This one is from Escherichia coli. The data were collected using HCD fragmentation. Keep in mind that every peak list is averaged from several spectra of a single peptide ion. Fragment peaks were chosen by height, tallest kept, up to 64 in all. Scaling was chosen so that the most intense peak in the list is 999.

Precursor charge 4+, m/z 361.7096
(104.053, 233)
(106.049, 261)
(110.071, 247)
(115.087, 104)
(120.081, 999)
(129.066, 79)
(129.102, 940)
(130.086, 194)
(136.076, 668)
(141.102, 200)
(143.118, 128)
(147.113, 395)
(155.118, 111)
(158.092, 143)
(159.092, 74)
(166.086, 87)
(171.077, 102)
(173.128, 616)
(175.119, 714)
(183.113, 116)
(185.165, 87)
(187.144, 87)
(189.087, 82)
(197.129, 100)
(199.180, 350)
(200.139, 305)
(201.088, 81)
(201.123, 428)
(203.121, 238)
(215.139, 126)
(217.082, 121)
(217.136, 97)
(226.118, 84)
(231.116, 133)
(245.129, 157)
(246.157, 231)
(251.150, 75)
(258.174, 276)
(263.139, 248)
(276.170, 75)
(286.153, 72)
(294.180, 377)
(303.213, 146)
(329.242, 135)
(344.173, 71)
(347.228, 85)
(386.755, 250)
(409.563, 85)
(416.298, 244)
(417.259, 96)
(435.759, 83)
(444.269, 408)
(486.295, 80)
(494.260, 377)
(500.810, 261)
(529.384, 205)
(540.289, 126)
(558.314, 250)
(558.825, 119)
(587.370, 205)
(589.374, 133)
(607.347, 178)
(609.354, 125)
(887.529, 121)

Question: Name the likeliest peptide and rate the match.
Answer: NITDIDDKIIKR (99%)

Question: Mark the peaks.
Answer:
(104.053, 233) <unknown>
(106.049, 261) <unknown>
(110.071, 247) <unknown>
(115.087, 104) <unknown>
(120.081, 999) <unknown>
(129.066, 79) <unknown>
(129.102, 940) <unknown>
(130.086, 194) <unknown>
(136.076, 668) <unknown>
(141.102, 200) <unknown>
(143.118, 128) <unknown>
(147.113, 395) <unknown>
(155.118, 111) <unknown>
(158.092, 143) <y1-NH3+>
(159.092, 74) <unknown>
(166.086, 87) <unknown>
(171.077, 102) <unknown>
(173.128, 616) <unknown>
(175.119, 714) <y1+>
(183.113, 116) <unknown>
(185.165, 87) <unknown>
(187.144, 87) <unknown>
(189.087, 82) <unknown>
(197.129, 100) <unknown>
(199.180, 350) <unknown>
(200.139, 305) <a2+>
(201.088, 81) <unknown>
(201.123, 428) <unknown>
(203.121, 238) <unknown>
(215.139, 126) <unknown>
(217.082, 121) <unknown>
(217.136, 97) <unknown>
(226.118, 84) <unknown>
(231.116, 133) <unknown>
(245.129, 157) <unknown>
(246.157, 231) <unknown>
(251.150, 75) <unknown>
(258.174, 276) <y6+++>
(263.139, 248) <unknown>
(276.170, 75) <unknown>
(286.153, 72) <unknown>
(294.180, 377) <unknown>
(303.213, 146) <y2+>
(329.242, 135) <y5++>
(344.173, 71) <unknown>
(347.228, 85) <unknown>
(386.755, 250) <y6++>
(409.563, 85) <unknown>
(416.298, 244) <y3+>
(417.259, 96) <unknown>
(435.759, 83) <y7-NH3++>
(444.269, 408) <y7++>
(486.295, 80) <unknown>
(494.260, 377) <unknown>
(500.810, 261) <y8++>
(529.384, 205) <y4+>
(540.289, 126) <unknown>
(558.314, 250) <unknown>
(558.825, 119) <unknown>
(587.370, 205) <unknown>
(589.374, 133) <unknown>
(607.347, 178) <unknown>
(609.354, 125) <unknown>
(887.529, 121) <y7+>